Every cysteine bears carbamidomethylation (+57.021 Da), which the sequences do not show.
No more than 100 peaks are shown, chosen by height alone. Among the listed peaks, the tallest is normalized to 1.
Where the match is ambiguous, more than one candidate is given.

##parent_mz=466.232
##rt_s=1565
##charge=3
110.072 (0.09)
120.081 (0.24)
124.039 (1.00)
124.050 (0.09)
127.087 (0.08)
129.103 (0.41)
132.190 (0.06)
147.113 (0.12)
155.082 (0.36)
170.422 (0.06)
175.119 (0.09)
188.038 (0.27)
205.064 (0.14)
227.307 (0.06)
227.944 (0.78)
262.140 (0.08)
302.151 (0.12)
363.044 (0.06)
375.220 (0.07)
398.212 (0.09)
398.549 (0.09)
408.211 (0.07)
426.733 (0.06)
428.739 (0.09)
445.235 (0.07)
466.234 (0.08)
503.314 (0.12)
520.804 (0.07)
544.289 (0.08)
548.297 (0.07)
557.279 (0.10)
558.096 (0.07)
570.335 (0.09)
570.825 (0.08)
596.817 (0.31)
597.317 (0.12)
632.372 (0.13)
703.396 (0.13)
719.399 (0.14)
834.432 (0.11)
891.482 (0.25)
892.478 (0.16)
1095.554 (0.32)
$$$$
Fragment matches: 147.11 [y(1)], 262.14 [y(2)], 375.22 [y(3)], 503.31 [y(4)], 632.37 [y(5)], 703.40 [y(6)], 891.48 [y(8)], 1095.55 [y(10)], 548.30 [y(10)(2+)], 596.82 [y(11)(2+)], 398.21 [y(11)(3+)], 205.06 [b(2)], 129.10 [y(1)-H2O], 466.23 [p(3+)], 302.15 [int PGF], 120.08 [F immonium], 398.55 [y(11)(3+)+i], 597.32 [y(11)(2+)+i], 892.48 [y(8)+i]
Call: GM[+15.9949]PGFSTAEKLDK [confident]
Modified residues: oxidation on M2
Chemical formula: C60H97N15O21S
Explained intensity: 43%
Bond coverage: 9 of 12
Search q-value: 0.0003
Order taken from the database: G1-M2, G4-F5, S6-T7

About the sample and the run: Organisms in this study: Mus musculus and Heterocephalus glaber. Conditions of this sample: extract: in-gel tryptic digest. Enzyme: trypsin. Instrument and fragmentation method: Orbitrap Exploris 480, HCD.